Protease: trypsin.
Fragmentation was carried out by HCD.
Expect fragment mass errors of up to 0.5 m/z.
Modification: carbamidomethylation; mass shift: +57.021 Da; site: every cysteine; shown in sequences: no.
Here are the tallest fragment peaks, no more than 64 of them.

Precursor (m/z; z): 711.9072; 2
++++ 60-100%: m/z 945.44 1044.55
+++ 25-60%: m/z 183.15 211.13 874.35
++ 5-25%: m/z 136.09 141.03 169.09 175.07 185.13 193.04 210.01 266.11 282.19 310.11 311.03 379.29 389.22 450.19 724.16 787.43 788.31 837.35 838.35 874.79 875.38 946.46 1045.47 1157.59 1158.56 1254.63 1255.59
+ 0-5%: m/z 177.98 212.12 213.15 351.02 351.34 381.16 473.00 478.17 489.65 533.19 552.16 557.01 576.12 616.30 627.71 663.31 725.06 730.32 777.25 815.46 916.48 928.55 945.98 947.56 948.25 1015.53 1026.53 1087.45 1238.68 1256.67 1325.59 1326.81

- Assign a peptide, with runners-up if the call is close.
  PAPLVASGNQVTLR
Chance of being right: 0.99

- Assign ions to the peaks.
  y1 175.07, y3 389.22, y5 616.30, y6 730.32, y7 787.43, y8 874.35, y9 945.44, y10 1044.55, y11 1157.59, y12 1254.63, y13(2+) 663.31, b2 169.09, b3 266.11, b4 379.29, b5 478.17, y10-18 1026.53, a2 141.03, a4 351.34, a5 450.19, y7 iso1 788.31, y10 iso1 1045.47, y11 iso1 1158.56, y12 iso1 1255.59

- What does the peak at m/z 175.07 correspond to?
  At m/z 175.07 the ion is y1, which denotes the last residue (R), charge 1+.

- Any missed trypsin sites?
  There are none.